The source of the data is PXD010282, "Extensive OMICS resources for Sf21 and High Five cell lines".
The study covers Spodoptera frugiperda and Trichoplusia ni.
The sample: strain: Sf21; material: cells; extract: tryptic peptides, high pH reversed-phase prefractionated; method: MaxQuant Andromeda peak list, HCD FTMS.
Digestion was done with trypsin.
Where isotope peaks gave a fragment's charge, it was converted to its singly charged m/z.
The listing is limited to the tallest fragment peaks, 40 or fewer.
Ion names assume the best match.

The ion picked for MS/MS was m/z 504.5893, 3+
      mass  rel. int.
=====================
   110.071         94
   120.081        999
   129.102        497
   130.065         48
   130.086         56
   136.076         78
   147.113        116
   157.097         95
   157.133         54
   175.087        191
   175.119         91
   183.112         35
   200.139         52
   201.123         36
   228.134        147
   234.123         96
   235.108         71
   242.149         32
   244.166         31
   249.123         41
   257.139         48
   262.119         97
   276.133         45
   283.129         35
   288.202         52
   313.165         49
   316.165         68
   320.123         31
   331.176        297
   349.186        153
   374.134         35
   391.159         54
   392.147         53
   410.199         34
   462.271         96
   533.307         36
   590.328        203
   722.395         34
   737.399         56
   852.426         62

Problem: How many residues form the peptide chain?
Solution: It has 13 residues.

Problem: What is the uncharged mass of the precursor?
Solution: Multiplying (m/z − 1.00728) by 3 gives a neutral mass of 1510.746 Da.

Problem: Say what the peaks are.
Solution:
m/z 120.08: imm(F)
m/z 129.10: a2
m/z 130.09: y1-NH3
m/z 147.11: y1
m/z 157.10: b2
m/z 200.14: IN-CO internal
m/z 228.13: IN internal
m/z 234.12: NF-CO internal
m/z 242.15: GAL internal
m/z 262.12: NF internal
m/z 276.13: FGA internal
m/z 316.17: LW[Oxidation] internal
m/z 320.12: DFG internal
m/z 331.18: y2-H2O
m/z 349.19: y2
m/z 374.13: FED-H2O internal
m/z 391.16: NFE internal
m/z 392.15: FED internal
m/z 462.27: y3
m/z 533.31: y4
m/z 590.33: y5
m/z 737.40: y6
m/z 852.43: y7

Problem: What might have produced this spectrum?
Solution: {"GVINFEDFGALW[Oxidation]K": 0.90}

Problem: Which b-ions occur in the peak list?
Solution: b2.

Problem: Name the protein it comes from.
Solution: SFRICE_019184 (SFRICE_019184, A0A2H1W5F4, Spodoptera frugiperda), residues 63 to 75 (not unique: other genes encoding it, 2).

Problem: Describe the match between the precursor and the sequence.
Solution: Theoretical m/z = 504.5892, thus error = +0.3 ppm.